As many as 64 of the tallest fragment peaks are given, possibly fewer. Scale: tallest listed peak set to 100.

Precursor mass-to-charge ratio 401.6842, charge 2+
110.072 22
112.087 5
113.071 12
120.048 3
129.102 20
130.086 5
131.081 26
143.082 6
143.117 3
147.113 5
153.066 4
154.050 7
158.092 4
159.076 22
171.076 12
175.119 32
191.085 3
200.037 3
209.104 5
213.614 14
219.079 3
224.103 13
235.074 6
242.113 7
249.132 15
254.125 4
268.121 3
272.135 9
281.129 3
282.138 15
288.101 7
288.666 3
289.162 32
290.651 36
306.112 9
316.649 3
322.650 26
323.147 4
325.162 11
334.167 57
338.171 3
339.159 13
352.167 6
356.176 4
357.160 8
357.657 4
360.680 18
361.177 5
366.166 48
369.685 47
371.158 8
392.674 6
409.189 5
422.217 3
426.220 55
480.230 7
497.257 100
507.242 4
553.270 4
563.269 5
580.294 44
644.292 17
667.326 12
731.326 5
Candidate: ASM(ox)AHNR
Confidence: 99%
Close rivals: none
Modified residues: oxidation on M3 | Elemental formula: C30H51N13O11S | Theoretical neutral mass: 801.3552 Da | Precursor error: -1.6 ppm | Matched intensity: 74% | Protein match: Band 3 anion transport protein (Slc4a1, P04919) | Organism: Mus musculus | Neutral mass: 801.354 Da | Specificity: one end was not made by the enzyme | Order not shown by the fragments: none
Identified fragments: 110.072 -> Imm-H, 112.087 -> Imm-R-NH3, 131.081 -> a2, 158.092 -> y1-NH3, 159.076 -> b2, 175.119 -> y1, 191.085 -> int M(ox)A-CO, 209.104 -> int AH, 219.079 -> int M(ox)A, 235.074 -> int SM(ox), 242.113 -> b3-CH4SO, 249.132 -> y4++, 272.135 -> y2-NH3, 288.101 -> b3-H2O, 289.162 -> y2, 290.651 -> y5-CH4SO++, 306.112 -> b3, 322.650 -> y5++, 323.147 -> int AHN, 334.167 -> y6-CH4SO++, 357.160 -> y6-H2O++, 357.657 -> y6-NH3++, 366.166 -> y6++, 369.685 -> parent-CH4SO++, 426.220 -> y3, 480.230 -> y4-NH3, 497.257 -> y4, 580.294 -> y5-CH4SO, 644.292 -> y5, 667.326 -> y6-CH4SO, 731.326 -> y6

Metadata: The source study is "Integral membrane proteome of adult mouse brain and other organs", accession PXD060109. Species of origin: Mus musculus. Sample conditions: genotype: wild type; material: lung; extract: integral membrane fraction (carbonate-extracted); time: adult. The protease used was trypsin.